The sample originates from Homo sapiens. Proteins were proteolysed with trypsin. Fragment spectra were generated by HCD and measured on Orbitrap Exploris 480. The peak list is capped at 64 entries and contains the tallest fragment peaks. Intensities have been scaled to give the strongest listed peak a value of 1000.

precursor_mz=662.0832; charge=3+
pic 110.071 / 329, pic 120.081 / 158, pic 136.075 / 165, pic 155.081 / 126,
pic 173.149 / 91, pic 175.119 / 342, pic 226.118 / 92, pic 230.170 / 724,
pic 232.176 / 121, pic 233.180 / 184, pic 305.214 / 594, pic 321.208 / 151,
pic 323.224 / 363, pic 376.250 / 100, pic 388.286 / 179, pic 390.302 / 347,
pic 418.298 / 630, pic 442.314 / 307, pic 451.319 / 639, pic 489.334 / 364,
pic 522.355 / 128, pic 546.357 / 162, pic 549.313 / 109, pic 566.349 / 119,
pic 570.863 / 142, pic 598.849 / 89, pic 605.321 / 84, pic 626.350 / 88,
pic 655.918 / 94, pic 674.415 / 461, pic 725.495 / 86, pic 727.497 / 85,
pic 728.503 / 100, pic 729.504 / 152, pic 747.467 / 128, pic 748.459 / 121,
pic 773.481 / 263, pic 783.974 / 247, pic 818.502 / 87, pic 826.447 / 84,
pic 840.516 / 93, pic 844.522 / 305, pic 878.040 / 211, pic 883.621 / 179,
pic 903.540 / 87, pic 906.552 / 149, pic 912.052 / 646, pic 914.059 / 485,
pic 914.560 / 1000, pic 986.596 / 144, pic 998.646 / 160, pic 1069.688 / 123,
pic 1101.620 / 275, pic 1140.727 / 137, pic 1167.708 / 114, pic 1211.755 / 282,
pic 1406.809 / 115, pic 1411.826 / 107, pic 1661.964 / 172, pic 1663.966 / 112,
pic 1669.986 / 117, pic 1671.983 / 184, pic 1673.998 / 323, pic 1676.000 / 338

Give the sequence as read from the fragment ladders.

The precursor, m/z 662.0832 with charge state 3+, has neutral mass 1983.228 Da.

y series, C-terminal end first, starting from the mass of water plus a proton (19.018):
y1 451.319: +432.301 = K(+304.21)
y2 883.621: +432.302 = K(+304.21)
y3 998.646: +115.025 = possibly D
y4 1069.688: +71.042 = A
y5 1140.727: +71.039 = A
y6 1211.755: +71.028 = A
Last y -> MH+ (whole peptide): 772.48 = residues left unassigned

b series | from N-terminus | start H+ (1.007):
b1 418.298: +417.291 = L/I with the terminal +304.21
b2 489.334: +71.036 = A
b3 546.357: +57.023 = G
b4 674.415: +128.058 = Q
b5 773.481: +99.066 = V
b6 844.522: +71.041 = A
b8 986.596: +142.074 = possibly A + A
b9 1101.620: +115.024 = possibly D
End of the b ladder to MH+ - H2O: 864.60 = possibly K(+304.21) + K(+304.21)

The steps fix (+304.21)-LAGQVAAA<115.024>K(+304.21)K(+304.21), where a mass stands for residues that they leave open. L stands for leucine or isoleucine, which have the same mass.

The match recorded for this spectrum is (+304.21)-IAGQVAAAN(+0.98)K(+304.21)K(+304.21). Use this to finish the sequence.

- N(+0.98): calculated 115.027, observed 115.024
The whole peptide comes to 1983.230 Da, against 1983.228 measured.

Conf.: secure
Labelled peaks:
305.21: intact tag
390.30: a1
418.30: b1
442.31: y2(2+)
451.32: y1
489.33: b2
546.36: b3
570.86: y5(2+)
655.92: y7(2+)
674.42: b4
748.46: y9(2+)
773.48: b5
783.97: y10(2+)
844.52: b6
883.62: y2
986.60: b8
998.65: y3
1069.69: y4
1101.62: b9
1140.73: y5
1211.76: y6